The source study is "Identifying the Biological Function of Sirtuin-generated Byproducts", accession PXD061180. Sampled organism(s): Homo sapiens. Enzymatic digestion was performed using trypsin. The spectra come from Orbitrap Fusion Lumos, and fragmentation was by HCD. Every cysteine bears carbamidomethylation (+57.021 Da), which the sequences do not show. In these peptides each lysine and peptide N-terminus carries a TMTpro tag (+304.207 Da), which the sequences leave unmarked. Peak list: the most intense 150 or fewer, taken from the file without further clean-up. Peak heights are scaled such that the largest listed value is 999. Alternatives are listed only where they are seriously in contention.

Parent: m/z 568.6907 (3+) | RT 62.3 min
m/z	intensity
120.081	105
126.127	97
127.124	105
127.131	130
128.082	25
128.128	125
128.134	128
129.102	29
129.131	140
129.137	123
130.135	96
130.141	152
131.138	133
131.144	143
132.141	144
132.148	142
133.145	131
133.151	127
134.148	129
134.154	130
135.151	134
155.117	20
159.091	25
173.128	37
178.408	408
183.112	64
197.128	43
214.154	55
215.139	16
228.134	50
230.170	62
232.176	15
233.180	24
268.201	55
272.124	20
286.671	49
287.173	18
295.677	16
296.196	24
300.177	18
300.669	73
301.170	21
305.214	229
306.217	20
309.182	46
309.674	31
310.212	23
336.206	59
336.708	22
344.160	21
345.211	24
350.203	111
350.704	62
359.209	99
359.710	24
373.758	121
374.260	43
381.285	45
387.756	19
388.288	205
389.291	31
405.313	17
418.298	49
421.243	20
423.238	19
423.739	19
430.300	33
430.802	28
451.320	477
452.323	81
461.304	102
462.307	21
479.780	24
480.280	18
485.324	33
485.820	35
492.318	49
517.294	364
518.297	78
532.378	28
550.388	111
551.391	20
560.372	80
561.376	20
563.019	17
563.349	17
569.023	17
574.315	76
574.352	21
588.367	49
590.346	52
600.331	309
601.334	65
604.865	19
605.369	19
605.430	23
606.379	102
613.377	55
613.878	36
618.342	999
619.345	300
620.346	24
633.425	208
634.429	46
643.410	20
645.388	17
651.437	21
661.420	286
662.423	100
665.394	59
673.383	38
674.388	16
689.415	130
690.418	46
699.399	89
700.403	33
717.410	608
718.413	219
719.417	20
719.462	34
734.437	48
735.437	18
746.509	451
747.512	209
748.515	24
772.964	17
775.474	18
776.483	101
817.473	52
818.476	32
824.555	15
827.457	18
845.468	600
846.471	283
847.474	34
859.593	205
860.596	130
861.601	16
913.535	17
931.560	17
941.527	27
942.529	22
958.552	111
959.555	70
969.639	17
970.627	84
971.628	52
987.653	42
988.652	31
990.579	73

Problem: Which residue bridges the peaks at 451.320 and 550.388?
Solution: Difference 99.068, in line with valine (V) (residue mass 99.068).

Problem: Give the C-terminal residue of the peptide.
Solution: Lysine (K).

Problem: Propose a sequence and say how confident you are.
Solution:
- NPLSELPVVK (confidence 98%)

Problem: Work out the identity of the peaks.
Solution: y1 (451.320); y2 (550.388); y4 (746.509); y4(2+) (373.758); y5 (859.593); y5(2+) (430.300); y9(2+) (643.410); b5 (845.468); b6 (958.552); y2-18 (532.378); y6-18 (970.627); y6-18(2+) (485.820); b4-17 (699.399); b5-18 (827.457); b6-17 (941.527); a5 (817.473); p-17(3+) (563.019); int. PVV (296.196); int. LPV (310.212); cleaved tag (305.214); reporter (126.127); reporter (127.124); reporter (127.131); reporter (128.128); reporter (128.134); reporter (129.131); reporter (129.137); reporter (130.135); reporter (130.141); reporter (131.138); reporter (131.144); reporter (132.141); reporter (132.148); reporter (133.145); reporter (133.151); reporter (134.148); reporter (134.154); reporter (135.151); cleaved tag iso1 (306.217); y4(2+) iso1 (374.260); y5(2+) iso1 (430.802); y1 iso1 (452.323); y2 iso1 (551.391); p-17(3+) iso1 (563.349); b4-17 iso1 (700.403); y4 iso1 (747.512); y4 iso2 (748.515); a5 iso1 (818.476); b5 iso1 (846.471); b5 iso2 (847.474); y5 iso1 (860.596); y5 iso2 (861.601); b6-17 iso1 (942.529); b6 iso1 (959.555); y6-18 iso1 (971.628)

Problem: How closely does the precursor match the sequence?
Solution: The calculated m/z is 568.6899, so the error is +1.4 ppm.

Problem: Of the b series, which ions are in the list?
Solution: b5 and b6.

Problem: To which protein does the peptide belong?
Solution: Low-density lipoprotein receptor-related protein 8 (LRP8, Q14114), residues 940 to 949.

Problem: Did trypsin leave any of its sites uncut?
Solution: None present.